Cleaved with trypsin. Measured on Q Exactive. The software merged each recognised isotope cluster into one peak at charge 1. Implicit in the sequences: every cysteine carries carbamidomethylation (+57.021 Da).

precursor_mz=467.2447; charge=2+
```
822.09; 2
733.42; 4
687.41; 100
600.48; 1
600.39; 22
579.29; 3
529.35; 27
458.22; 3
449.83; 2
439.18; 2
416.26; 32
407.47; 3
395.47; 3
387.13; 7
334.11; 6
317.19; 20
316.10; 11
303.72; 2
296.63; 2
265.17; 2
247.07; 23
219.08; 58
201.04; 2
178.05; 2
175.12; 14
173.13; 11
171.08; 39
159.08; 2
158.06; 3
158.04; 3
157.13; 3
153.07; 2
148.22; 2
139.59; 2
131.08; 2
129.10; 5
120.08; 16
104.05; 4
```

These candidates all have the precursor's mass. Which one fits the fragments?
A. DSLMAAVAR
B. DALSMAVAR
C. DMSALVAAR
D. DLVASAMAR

Best fit: C
Matches among the b and y ions: 2 for A, 2 for B, 9 for C and 1 for D.

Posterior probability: 99%
Fragment ions: {"Imm-M": 104.05, "SA-CO internal": 131.08, "SA internal": 159.08, "y1+": 175.12, "a2+": 219.08, "b2+": 247.07, "y5++": 265.17, "b3-H2O+": 316.10, "y3+": 317.19, "b3+": 334.11, "b4-H2O+": 387.13, "y4+": 416.26, "y5+": 529.35, "y6+": 600.39, "y7+": 687.41}